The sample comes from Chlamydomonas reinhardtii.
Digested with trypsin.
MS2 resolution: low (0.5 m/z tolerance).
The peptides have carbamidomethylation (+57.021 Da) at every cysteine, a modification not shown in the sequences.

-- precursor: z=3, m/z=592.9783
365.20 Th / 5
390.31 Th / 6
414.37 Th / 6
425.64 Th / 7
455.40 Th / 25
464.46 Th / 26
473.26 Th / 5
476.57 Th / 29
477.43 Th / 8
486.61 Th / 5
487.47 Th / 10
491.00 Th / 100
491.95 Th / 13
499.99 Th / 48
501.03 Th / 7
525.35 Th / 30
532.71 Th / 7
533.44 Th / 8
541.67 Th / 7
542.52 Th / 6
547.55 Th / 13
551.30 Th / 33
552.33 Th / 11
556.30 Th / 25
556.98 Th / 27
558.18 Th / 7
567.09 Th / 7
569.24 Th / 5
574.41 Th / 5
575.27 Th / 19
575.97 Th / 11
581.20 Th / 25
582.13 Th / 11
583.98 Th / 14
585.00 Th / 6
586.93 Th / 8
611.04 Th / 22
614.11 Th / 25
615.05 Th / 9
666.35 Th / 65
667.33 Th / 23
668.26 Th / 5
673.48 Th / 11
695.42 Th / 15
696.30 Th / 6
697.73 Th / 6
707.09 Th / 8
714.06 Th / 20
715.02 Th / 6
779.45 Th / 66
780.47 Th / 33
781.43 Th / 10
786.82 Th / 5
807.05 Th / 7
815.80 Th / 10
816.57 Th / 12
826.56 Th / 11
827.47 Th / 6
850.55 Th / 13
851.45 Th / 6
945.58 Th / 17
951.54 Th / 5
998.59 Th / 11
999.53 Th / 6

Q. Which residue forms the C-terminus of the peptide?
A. Lysine [K].

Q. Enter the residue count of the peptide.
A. The peptide is 17 residues long.

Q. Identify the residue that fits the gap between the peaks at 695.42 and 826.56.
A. Here the gap is 131.14, a match for methionine (M) with its residue mass of 131.04.

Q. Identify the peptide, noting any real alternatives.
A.
1. ADVKPALMTAIDGEFAK (99%)

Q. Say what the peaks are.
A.
* 491.00 = b(10)-H2O++
* 779.45 = y(7)
* 666.35 = y(6)
* 499.99 = b(10)++
* 551.30 = y(5)
* 476.57 = y(9)++
* 464.46 = b(9)++
* 455.40 = b(9)-H2O++
* 614.11 = b(12)++
* 556.30 = b(11)++
* 667.33 = y(6) 13C
* 695.42 = b(7)
* 547.55 = b(11)-H2O++
* 850.55 = y(8)
* 826.56 = b(8)
* 552.33 = y(5) 13C
* 998.59 = b(10)
* 815.80 = b(16)++
* 707.09 = b(14)++
* 851.45 = y(8) 13C
* 696.30 = b(7) 13C
* 827.47 = b(8) 13C
* 999.53 = b(10) 13C
* 390.31 = y(7)++
* 414.37 = b(4)
* 365.20 = y(3)
* 951.54 = y(9)